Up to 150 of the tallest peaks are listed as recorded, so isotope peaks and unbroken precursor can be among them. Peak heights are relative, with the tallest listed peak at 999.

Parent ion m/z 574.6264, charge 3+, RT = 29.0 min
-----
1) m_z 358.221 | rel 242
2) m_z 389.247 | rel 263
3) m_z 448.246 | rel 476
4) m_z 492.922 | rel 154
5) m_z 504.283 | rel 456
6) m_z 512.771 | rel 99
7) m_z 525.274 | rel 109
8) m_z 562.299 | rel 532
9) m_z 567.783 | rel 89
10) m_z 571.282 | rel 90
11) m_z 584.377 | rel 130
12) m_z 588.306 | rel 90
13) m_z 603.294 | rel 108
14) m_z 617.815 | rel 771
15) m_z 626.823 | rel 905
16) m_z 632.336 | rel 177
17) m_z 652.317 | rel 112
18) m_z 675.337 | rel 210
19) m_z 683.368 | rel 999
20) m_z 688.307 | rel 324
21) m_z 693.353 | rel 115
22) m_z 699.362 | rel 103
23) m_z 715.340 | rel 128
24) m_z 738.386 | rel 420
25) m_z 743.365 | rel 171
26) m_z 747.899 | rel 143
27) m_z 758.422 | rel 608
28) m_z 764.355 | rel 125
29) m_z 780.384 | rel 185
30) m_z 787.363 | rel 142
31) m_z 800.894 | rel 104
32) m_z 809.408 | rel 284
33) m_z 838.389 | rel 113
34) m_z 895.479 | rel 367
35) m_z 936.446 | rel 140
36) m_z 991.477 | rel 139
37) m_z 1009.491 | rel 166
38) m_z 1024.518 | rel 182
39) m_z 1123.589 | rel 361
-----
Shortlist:
1. NNQLEVEHC[Propionamide]LINPK - probable
Precursor mass error: +0.4 ppm; Cleavages seen: 7 of 13; Neutral mass: 1720.857 Da; Stretches of unproven order: N1-Q3, L10-K14
Annotated peaks:
ion	m/z
y7++	448.246
y8++	512.771
y9++	562.299
y5	584.377
y10-H2O++	617.815
y10++	626.823
y11++	683.368
y12-H2O++	738.386
y6	758.422
y7	895.479
y8	1024.518
y9	1123.589

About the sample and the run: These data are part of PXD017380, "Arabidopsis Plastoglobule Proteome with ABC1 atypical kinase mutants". The sample is from Arabidopsis thaliana. Experimental condition: strain: Col-0; time: 2.5 weeks growth; medium: soil, 16 hour photoperiod. Proteins were cut into peptides with trypsin. MS/MS acquired on Q Exactive.